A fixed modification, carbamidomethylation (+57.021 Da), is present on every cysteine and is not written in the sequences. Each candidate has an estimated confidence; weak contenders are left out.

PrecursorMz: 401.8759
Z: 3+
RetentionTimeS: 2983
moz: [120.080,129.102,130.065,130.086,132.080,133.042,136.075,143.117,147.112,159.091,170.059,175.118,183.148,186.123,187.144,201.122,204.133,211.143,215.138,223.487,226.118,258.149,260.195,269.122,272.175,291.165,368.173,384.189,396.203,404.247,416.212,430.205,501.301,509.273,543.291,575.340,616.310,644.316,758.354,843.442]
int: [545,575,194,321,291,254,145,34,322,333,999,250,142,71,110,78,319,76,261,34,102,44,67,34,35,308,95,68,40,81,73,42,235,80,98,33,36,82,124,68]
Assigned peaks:
  129.10 y1-H2O
  130.09 y1-NH3
  133.04 imm. C(cam)
  147.11 y1
  159.09 imm. W
  186.12 y2-H2O
  204.13 y2
  226.12 b2-H2O
  291.17 y3
  396.20 p-NH3^3
  404.25 y4
  430.21 b3
  501.30 y5
  543.29 b4
Interpretation: DKWLCPLSGK
Match confidence: near certain
Modifications: only the fixed ones; Formula: C54H86N14O15S; Monoisotopic mass: 1202.6118 Da; Error: -4.9 ppm; Explained intensity: 44%; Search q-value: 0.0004; Protein: Serrate RNA effector molecule homolog (Srrt, Q99MR6); Protein positions: 710-719; Neutral mass: 1202.606 Da; Order not shown by the fragments: D1-W3

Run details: The biological material was derived from Mus musculus. Sample details: material: male germ cells; fraction: fraction 4. Protease used: trypsin. Note that the data were acquired on Q Exactive HF with HCD fragmentation.